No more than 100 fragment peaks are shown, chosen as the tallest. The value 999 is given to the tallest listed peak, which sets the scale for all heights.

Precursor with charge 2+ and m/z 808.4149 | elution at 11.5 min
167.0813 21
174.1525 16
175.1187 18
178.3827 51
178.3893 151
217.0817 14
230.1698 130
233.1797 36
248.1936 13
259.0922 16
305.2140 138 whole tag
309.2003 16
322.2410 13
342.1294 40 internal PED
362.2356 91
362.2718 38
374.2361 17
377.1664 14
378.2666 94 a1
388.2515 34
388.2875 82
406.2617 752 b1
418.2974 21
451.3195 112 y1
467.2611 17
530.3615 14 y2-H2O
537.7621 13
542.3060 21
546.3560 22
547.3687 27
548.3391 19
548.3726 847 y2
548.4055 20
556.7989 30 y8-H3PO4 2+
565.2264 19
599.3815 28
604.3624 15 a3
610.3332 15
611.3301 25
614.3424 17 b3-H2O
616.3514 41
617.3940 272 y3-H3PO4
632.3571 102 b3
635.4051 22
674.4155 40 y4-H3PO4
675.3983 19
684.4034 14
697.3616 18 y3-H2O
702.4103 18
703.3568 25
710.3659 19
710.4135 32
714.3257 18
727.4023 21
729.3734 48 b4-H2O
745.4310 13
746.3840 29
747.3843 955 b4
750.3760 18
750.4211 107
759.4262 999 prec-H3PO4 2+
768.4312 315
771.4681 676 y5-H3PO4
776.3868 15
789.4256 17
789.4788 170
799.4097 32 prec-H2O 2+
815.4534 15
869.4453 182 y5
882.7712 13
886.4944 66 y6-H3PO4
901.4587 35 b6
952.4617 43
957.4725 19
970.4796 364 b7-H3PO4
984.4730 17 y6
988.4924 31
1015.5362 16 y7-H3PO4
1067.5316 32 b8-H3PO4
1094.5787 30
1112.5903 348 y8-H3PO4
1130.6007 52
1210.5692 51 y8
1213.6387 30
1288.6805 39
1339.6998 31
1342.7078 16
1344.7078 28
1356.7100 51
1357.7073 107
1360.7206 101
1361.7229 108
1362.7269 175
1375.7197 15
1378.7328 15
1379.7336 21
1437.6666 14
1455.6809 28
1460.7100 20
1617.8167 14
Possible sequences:
* [TMTpro]-TPEDPGS[Phospho]PK[TMTpro] | 99%
Mods: a TMTpro tag on the N-terminus, phosphorylation on S7 and a TMTpro tag on K9 | Elemental formula: C55[13C]14H113N12[15N]4O25P | Calculated mass: 1614.8151 Da | Intensity explained: 68% | Backbone bonds with an ion: 6 of 8 | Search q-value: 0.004 | Organism: Mus musculus

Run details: organism=Mus musculus. Urea lysis, reduction/alkylation, Lys-C/trypsin digestion, TMT16plex (heart, kidney) or TMT11plex (liver) labelling with pooled reference channel, Fe-NTA phosphopeptide enrichment; nanoLC on Orbitrap Eclipse/Lumos, SPS-MS3, FAIMS. Sample details: strain: Collaborative Cross strains (mixed in multiplex); material: kidney; treatment: fasted 6 hours; extract: Fe-NTA phosphopeptide enrichment; multiplexed samples: male and female mice of 58 Collaborative Cross strains plus pooled reference. The digesting enzyme was Lys-C. Peptides were fragmented with HCD.